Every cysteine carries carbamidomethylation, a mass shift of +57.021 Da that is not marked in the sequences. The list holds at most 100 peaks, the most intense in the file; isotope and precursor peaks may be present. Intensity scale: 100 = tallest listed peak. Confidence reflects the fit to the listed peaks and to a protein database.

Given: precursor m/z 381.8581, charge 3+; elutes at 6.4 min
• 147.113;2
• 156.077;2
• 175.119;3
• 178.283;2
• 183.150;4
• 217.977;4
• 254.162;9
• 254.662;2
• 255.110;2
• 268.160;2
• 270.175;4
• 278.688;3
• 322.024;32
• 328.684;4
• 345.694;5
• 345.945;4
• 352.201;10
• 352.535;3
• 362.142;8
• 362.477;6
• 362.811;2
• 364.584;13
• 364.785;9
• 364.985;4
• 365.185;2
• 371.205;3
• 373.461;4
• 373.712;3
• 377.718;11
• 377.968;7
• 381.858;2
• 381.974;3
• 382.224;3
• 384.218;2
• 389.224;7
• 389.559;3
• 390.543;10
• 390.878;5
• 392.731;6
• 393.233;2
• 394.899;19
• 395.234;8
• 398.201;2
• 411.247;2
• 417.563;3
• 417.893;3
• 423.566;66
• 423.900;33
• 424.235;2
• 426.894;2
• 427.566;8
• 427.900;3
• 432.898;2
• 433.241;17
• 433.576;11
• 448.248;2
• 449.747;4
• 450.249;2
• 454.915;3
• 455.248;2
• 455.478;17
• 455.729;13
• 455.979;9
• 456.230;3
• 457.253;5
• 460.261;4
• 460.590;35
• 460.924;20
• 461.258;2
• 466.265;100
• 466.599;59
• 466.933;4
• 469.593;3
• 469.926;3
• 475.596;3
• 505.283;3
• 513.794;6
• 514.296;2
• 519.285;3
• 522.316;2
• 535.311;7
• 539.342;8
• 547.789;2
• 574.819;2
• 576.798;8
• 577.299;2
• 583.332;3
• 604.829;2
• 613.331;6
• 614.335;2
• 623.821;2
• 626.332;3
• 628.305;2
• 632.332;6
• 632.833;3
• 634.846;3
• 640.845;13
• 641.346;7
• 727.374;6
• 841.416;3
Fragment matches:
* 147.113 = y1
* 535.311 = b5
* 268.160 = b5 2+
* 398.201 = b7 2+
* 381.858 = precursor 3+
Candidates, best first:
  AVRAHMESDK - 90%
Mods: none; Formula: C46H78N16O16S; Calculated monoisotopic mass: 1142.5502 Da; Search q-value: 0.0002; Source protein: Nuclear pore complex protein Nup98-Nup96 (NUP98, P52948); Location: 1621-1630; Species: Homo sapiens; Neutral mass: 1142.552 Da

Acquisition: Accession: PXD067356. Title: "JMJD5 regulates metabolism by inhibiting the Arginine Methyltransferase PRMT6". Organisms in this study: Homo sapiens and Mus musculus. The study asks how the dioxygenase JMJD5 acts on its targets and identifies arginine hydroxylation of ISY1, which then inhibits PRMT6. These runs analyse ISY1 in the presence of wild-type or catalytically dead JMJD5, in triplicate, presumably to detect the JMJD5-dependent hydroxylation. Sample details: genotype: JMJD5 wild type. Proteins were cut into peptides with trypsin. Spectra were recorded on Orbitrap Fusion Lumos using HCD fragmentation.